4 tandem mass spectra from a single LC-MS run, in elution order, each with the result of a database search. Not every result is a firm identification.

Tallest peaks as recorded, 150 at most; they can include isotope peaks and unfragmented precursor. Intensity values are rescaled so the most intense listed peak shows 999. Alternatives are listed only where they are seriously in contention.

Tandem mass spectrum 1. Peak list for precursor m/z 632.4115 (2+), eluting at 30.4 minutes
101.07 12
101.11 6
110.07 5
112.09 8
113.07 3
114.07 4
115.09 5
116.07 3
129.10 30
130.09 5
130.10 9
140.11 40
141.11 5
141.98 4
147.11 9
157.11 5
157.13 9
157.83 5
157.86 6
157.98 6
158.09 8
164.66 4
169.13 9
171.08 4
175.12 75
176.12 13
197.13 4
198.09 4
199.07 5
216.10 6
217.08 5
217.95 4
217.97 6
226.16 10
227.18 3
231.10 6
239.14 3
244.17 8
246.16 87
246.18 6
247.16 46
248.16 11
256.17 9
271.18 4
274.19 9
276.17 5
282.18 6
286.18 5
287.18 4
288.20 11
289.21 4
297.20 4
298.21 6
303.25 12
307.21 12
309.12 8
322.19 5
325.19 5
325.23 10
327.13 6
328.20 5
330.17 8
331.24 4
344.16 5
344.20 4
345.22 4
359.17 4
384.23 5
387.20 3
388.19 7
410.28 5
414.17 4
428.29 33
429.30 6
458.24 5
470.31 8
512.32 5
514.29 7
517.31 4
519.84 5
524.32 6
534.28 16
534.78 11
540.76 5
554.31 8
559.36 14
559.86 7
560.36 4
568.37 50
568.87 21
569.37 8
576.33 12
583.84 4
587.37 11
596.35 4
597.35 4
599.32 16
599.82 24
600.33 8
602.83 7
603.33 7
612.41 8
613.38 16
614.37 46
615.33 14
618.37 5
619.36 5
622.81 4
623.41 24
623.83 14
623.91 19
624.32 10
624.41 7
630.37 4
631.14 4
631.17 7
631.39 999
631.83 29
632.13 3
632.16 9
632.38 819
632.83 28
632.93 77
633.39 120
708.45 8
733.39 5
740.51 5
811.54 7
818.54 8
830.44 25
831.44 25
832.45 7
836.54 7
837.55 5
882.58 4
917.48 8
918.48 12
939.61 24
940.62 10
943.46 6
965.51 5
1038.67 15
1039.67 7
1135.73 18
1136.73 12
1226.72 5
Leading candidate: KPVGAAKK[+56.0262]PK[+56.0262]K
Confidence: medium, 80%
Next best: KPVGAAK[+56.0262]KPK[+56.0262]K (very low, 10%)
These differ only in where the modification sits.
Fragment ions, assuming the first:
a1	101.11
y1-H2O	129.10
y1-NH3	130.09
y1	147.11
b2	226.16
internal AAK	271.18
b3-H2O	307.21
internal PVGA	325.19
b3	325.23
internal GAAK	328.20
y2	331.24
y3-H2O	410.28
y3	428.29
y8²⁺	470.31
y9²⁺	519.84
b6	524.32
b10²⁺	559.36
b10²⁺+i	559.86
b10²⁺+2i	560.36
y10²⁺	568.37
y10²⁺+i	568.87
y4	612.41
parent-H2O²⁺	623.41
y5	740.51
y6	811.54
b8-H2O	818.54
b8	836.54
b8+i	837.55
y7	882.58
y8	939.61
y8+i	940.62
y9	1038.67
y9+i	1039.67
y10	1135.73
y10+i	1136.73

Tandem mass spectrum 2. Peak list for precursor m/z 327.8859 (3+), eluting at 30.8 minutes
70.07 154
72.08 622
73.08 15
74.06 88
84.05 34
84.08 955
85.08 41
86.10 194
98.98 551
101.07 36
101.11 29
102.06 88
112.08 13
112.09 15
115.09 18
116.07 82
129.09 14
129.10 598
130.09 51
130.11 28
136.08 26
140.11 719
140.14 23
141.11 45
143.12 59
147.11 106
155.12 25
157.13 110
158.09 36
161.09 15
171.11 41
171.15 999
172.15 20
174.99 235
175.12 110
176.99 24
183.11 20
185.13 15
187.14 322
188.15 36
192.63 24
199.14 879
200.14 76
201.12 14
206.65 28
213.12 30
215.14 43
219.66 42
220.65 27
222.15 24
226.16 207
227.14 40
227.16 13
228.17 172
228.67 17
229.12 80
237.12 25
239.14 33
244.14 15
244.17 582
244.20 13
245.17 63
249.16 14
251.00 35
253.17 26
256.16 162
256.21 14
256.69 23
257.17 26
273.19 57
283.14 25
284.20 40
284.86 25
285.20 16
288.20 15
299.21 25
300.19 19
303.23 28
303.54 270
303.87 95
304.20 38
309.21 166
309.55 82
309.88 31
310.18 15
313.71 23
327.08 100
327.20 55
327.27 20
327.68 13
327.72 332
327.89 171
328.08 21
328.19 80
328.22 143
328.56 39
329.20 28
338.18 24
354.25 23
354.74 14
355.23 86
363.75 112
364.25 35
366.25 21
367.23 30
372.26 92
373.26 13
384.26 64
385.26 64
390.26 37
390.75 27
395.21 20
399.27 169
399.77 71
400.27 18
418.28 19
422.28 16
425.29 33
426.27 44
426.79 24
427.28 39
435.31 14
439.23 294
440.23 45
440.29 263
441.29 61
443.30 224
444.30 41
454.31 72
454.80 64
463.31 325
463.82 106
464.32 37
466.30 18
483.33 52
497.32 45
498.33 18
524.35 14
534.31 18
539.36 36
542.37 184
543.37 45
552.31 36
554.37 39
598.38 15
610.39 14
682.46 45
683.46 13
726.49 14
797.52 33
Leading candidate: K[+56.0262]AK[+56.0262]VAKPK
Confidence: medium, 80%
Next best: [+56.0262]-KAK[+56.0262]VAKPK (very low, 10%)
These differ only in where the modification sits.
Fragment ions, assuming the first:
immonium P	70.07
immonium V	72.08
immonium V+i	73.08
y1²⁺	74.06
immonium K-NH3	84.08
immonium K-NH3+i	85.08
immonium K	101.11
y1-H2O	129.10
y1-NH3	130.09
y1-H2O+i	130.11
y1	147.11
a1	157.13
b3²⁺	220.65
y4²⁺	222.15
y2-H2O	226.16
y2-NH3	227.14
y2-H2O+i	227.16
a2	228.17
b2-NH3	239.14
y2	244.17
y2+i	245.17
b2	256.16
b2+i	257.17
internal VAK	299.21
parent³⁺	327.89
parent³⁺+i	328.22
parent³⁺+2i	328.56
y3-H2O	354.25
y3-NH3	355.23
y6²⁺	363.75
y6²⁺+i	364.25
y3	372.26
y3+i	373.26
y7-NH3²⁺	390.75
y7²⁺	399.27
y7²⁺+i	399.77
y7²⁺+2i	400.27
b7²⁺	418.28
b3-H2O	422.28
y4-H2O	425.29
y4-NH3	426.27
b3	440.29
b3+i	441.29
y4	443.30
y4+i	444.30
internal K[+56.0262]VAK	483.33
b4	539.36
y5	542.37
y5+i	543.37
b5	610.39
y6	726.49
y7	797.52

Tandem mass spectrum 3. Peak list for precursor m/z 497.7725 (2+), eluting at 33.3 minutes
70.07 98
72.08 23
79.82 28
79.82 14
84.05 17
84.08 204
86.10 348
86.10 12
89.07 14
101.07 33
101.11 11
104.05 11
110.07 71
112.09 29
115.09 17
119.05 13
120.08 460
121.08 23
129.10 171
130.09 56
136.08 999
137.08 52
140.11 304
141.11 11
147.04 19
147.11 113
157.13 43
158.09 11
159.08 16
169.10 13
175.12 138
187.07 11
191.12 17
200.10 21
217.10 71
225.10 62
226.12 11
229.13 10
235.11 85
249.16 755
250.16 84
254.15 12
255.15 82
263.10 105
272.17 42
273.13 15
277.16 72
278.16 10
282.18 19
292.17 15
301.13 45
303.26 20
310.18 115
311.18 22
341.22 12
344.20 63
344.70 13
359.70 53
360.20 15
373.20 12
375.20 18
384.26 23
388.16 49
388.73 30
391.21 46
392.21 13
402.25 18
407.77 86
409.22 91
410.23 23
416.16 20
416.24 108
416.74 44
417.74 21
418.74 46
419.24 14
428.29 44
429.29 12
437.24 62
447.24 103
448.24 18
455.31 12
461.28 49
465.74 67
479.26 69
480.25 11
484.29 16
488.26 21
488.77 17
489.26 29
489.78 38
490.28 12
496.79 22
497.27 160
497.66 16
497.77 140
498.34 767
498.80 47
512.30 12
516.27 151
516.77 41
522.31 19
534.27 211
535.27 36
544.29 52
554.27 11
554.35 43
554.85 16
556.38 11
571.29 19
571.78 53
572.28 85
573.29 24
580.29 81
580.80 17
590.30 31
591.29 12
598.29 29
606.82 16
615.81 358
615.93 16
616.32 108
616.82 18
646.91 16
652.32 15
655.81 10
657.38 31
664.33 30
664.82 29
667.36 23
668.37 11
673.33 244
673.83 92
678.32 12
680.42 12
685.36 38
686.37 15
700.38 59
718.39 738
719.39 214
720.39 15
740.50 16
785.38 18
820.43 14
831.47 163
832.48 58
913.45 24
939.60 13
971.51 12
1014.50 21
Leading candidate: YIK[+56.0262]SHYK
Confidence: fairly high, 90%
Fragment ions:
immonium K-NH3	84.08
immonium L/I	86.10
immonium K	101.11
immonium H	110.07
y1-H2O	129.10
y1-NH3	130.09
immonium Y	136.08
immonium Y+i	137.08
y1	147.11
internal SH	225.10
a2	249.16
a2+i	250.16
internal HY-CO	273.13
b2	277.16
y2-H2O	292.17
internal HY	301.13
y2	310.18
y2+i	311.18
y5²⁺	359.70
y5²⁺+i	360.20
internal SHY	388.16
internal K[+56.0262]SH-H2O	391.21
internal K[+56.0262]SH-H2O+i	392.21
internal K[+56.0262]SH	409.22
internal K[+56.0262]SH+i	410.23
y6²⁺	416.24
y6²⁺+i	416.74
y3	447.24
y3+i	448.24
b3	461.28
parent-H2O²⁺	488.77
parent-NH3²⁺	489.26
parent²⁺	497.77
internal IK[+56.0262]SH	522.31
y4	534.27
y4+i	535.27
internal K[+56.0262]SHY	572.28
internal K[+56.0262]SHY+i	573.29
b5-H2O	667.36
b5-H2O+i	668.37
y5-H2O	700.38
y5	718.39
y5+i	719.39
y5+2i	720.39
y6	831.47
y6+i	832.48

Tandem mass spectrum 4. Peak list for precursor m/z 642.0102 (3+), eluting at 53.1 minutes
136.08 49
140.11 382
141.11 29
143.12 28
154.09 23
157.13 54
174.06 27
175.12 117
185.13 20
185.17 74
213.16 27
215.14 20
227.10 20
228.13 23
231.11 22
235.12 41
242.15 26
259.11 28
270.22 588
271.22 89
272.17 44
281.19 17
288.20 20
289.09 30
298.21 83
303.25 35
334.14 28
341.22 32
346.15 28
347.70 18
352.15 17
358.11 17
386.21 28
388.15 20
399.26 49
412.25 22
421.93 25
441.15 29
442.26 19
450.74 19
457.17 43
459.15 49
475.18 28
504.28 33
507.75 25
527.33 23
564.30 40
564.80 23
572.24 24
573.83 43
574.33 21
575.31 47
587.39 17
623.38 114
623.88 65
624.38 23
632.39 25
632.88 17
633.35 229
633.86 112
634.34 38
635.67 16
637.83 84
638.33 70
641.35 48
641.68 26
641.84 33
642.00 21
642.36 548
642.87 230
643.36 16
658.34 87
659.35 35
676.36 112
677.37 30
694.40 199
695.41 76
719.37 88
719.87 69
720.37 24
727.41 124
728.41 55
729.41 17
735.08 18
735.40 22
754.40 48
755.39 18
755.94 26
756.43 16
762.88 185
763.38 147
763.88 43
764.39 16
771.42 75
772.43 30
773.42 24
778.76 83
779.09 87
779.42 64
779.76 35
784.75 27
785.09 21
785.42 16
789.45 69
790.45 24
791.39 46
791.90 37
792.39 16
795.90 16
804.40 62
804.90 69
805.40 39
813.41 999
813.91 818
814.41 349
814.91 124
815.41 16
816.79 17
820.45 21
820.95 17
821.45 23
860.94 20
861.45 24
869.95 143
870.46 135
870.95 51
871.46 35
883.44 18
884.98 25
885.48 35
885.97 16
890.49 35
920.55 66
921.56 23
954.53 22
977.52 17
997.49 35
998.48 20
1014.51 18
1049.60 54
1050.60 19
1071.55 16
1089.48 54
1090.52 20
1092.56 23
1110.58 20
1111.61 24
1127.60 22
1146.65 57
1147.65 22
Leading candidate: K[+56.0262]ITSYFLNEGSQARPR with an M+1 precursor
Confidence: medium, 70%
Fragment ions:
immonium Y	136.08
a1	157.13
y1	175.12
internal IT	215.14
internal LN	228.13
a2	270.22
a2+i	271.22
y2	272.17
b2-NH3	281.19
b2	298.21
internal TSY-H2O	334.14
internal TSY	352.15
y7²⁺	386.21
b3	399.26
y8²⁺	450.74
y9²⁺	507.75
y10²⁺	564.30
y10²⁺+i	564.80
parent-H2O³⁺	635.67
y11²⁺	637.83
y11²⁺+i	638.33
parent³⁺	641.68
y12²⁺	719.37
y12²⁺+i	719.87
y12²⁺+2i	720.37
y7-NH3	754.40
y13²⁺	762.88
y13²⁺+i	763.38
y13²⁺+2i	763.88
y13²⁺+3i	764.39
y7	771.42
y7+i	772.43
y14-H2O²⁺	804.40
y14-H2O²⁺+i	804.90
y14²⁺	813.41
y14²⁺+i	813.91
y14²⁺+2i	814.41
y14²⁺+3i	814.91
y15-H2O²⁺	860.94
y15-H2O²⁺+i	861.45
y15²⁺	869.95
y15²⁺+i	870.46
y8-NH3	883.44
y9-NH3	997.49
y9-NH3+i	998.48
y9	1014.51
y10-NH3	1110.58
y10	1127.60

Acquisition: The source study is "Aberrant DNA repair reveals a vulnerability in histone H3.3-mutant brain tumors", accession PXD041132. The origin of the sample is Homo sapiens. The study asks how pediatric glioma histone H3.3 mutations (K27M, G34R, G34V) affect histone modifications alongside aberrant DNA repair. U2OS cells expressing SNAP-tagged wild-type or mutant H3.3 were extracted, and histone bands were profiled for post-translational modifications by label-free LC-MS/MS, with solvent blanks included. Experimental condition: strain: U2OS; material: cells (histone gel bands from total extract). The proteins had been digested by trypsin. Recorded with HCD fragmentation (instrument: Q Exactive HF).